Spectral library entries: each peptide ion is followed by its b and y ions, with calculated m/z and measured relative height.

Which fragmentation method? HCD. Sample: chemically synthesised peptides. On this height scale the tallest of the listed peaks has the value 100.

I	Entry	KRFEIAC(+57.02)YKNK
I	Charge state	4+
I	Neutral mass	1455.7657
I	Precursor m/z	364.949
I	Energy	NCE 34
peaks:
147.11 32 (y1)
261.16 100 (y2)
276.66 5 (y4^2)
281.16 11 (b4^2)
285.20 2 (b2)
337.70 5 (b5^2)
356.68 36 (y5^2)
373.22 14 (b6^2)
389.25 41 (y3)
392.19 36 (y6^2)
443.56 9 (y10^3)
448.74 5 (y7^2)
552.31 61 (y4)
561.31 27 (b4)
674.40 7 (b5)
712.34 43 (y5)
745.44 14 (b6)
783.38 39 (y6)
896.47 5 (y7)
END

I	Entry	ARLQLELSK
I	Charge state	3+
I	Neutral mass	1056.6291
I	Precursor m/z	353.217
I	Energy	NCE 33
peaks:
147.11 80 (y1)
228.15 45 (b2)
234.14 100 (y2)
235.15 13 (b4^2)
341.23 43 (b3)
347.23 40 (y3)
469.29 88 (b4)
476.27 23 (y4)
582.37 14 (b5)
589.36 10 (y5)
711.41 4 (b6)
END

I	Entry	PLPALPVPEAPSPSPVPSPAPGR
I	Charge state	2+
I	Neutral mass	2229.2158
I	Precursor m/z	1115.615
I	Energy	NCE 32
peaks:
175.12 3 (y1)
211.14 33 (b2)
308.20 14 (b3)
329.19 9 (y3)
379.23 100 (b4)
400.23 2 (y4)
492.32 46 (b5)
497.28 9 (y5)
531.29 2 (y11^2)
584.32 2 (y6)
589.37 9 (b6)
623.33 5 (y13^2)
658.85 6 (y14^2)
681.37 24 (y7)
688.44 14 (b7)
771.90 32 (y16^2)
780.44 1 (y8)
821.43 2 (y17^2)
869.96 9 (y18^2)
877.49 8 (y9)
926.50 4 (y19^2)
964.52 1 (y10)
985.57 3 (b10)
1010.55 11 (y21^2)
1061.57 10 (y11)
1148.61 2 (y12)
1245.66 39 (y13)
1316.70 17 (y14)
1445.74 3 (y15)
1542.79 72 (y16)
1549.86 1 (b16)
1641.86 4 (y17)
1738.91 82 (y18)
1852.00 3 (y19)
1923.03 1 (y20)
END

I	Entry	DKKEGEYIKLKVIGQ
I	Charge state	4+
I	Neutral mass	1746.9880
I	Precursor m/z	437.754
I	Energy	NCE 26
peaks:
147.08 38 (y1)
204.10 17 (y2)
244.13 5 (b2)
251.14 2 (b4^2)
317.18 2 (y3)
329.22 3 (y6^2)
344.17 3 (b6^2)
364.53 1 (b9^3)
372.22 2 (b3)
402.22 9 (b10^3)
425.70 10 (b7^2)
444.92 5 (b11^3)
477.95 16 (b12^3)
482.24 8 (b8^2)
501.27 3 (b4)
502.30 8 (y13^3)
515.64 51 (b13^3)
531.34 1 (y9^2)
534.65 100 (b14^3)
544.35 9 (y5)
544.99 2 (y14^3)
546.29 10 (b9^2)
602.83 3 (b10^2)
624.37 2 (y11^2)
657.43 7 (y6)
666.88 6 (b11^2)
716.41 13 (b12^2)
772.96 1 (b13^2)
785.52 1 (y7)
850.39 7 (b7)
963.48 5 (b8)
END

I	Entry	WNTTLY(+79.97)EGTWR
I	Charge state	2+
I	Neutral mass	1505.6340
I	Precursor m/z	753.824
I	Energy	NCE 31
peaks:
175.12 40 (y1)
301.13 39 (b2)
361.20 8 (y2)
462.25 8 (y3)
519.27 36 (y4)
648.31 36 (y5)
891.34 91 (y6)
1004.42 100 (y7)
1105.47 77 (y8)
1206.52 81 (y9)
1320.56 25 (y10)
END

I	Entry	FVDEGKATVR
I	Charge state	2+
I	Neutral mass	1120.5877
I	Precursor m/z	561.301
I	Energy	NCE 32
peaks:
175.12 10 (y1)
247.14 21 (b2)
274.19 2 (y2)
316.20 6 (y6^2)
362.17 14 (b3)
375.24 6 (y3)
380.72 8 (y7^2)
438.23 43 (y8^2)
446.27 21 (y4)
487.77 27 (y9^2)
491.21 2 (b4)
574.37 8 (y5)
631.39 38 (y6)
760.43 24 (y7)
875.46 100 (y8)
974.53 6 (y9)
END

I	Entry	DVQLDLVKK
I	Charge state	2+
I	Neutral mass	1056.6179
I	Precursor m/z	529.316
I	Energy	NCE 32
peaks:
147.11 36 (y1)
215.10 78 (b2)
275.21 63 (y2)
301.70 1 (y5^2)
343.16 58 (b3)
374.28 22 (y3)
422.27 34 (y7^2)
456.25 12 (b4)
471.80 21 (y8^2)
487.36 31 (y4)
571.27 14 (b5)
602.39 64 (y5)
684.36 8 (b6)
715.47 100 (y6)
783.42 3 (b7)
843.53 85 (y7)
END

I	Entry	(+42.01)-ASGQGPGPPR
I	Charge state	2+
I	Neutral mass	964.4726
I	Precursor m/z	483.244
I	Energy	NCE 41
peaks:
175.12 32 (y1)
201.09 9 (b2)
258.11 3 (b3)
262.15 14 (y5^2)
272.17 12 (y2)
369.22 31 (y3)
426.25 24 (y4)
443.19 4 (b5)
523.30 65 (y5)
580.32 100 (y6)
708.38 11 (y7)
765.40 12 (y8)
852.43 8 (y9)
END

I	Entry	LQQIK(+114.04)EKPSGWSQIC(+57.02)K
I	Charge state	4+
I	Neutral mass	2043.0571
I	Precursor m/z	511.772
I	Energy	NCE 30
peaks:
147.11 28 (y1)
210.62 5 (y3^2)
242.15 90 (b2)
274.65 5 (y4^2)
307.14 80 (y2)
318.16 19 (y5^2)
370.21 52 (b3)
420.23 85 (y3)
470.59 5 (b11^3)
483.29 13 (b4)
491.79 5 (b7^2)
521.26 5 (y12^3)
531.76 9 (y9^2)
548.29 44 (y4)
558.96 5 (y13^3)
583.83 4 (b9^2)
595.80 3 (y10^2)
612.34 13 (b10^2)
633.32 10 (b15^3)
635.32 100 (y5)
644.33 8 (y15^3)
660.32 6 (y11^2)
705.38 8 (b11^2)
748.90 5 (b12^2)
781.39 5 (y12^2)
812.93 4 (b13^2)
821.40 3 (y6)
854.47 9 (b6)
878.42 2 (y7)
1062.50 4 (y9)
END

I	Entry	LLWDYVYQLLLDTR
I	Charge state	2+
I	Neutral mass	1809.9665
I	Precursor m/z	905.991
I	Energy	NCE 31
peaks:
175.12 10 (y1)
227.18 22 (b2)
276.17 77 (y2)
391.19 20 (y3)
413.25 3 (b3)
504.28 22 (y4)
528.28 10 (b4)
617.36 26 (y5)
691.34 7 (b5)
730.45 23 (y6)
790.41 6 (b6)
858.50 29 (y7)
1021.57 100 (y8)
1081.54 3 (b8)
1120.64 46 (y9)
1194.62 1 (b9)
1283.70 31 (y10)
1398.73 32 (y11)
1584.81 13 (y12)
END

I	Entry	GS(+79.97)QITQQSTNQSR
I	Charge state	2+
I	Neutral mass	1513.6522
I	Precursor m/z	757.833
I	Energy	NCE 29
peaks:
175.12 5 (y1)
262.15 12 (y2)
353.09 3 (b3)
390.21 8 (y3)
466.17 2 (b4)
474.73 1 (y8^2)
504.25 12 (y4)
525.25 2 (y9^2)
581.79 2 (y10^2)
605.30 18 (y5)
692.33 55 (y6)
820.39 53 (y7)
948.45 44 (y8)
1049.50 100 (y9)
1162.58 16 (y10)
END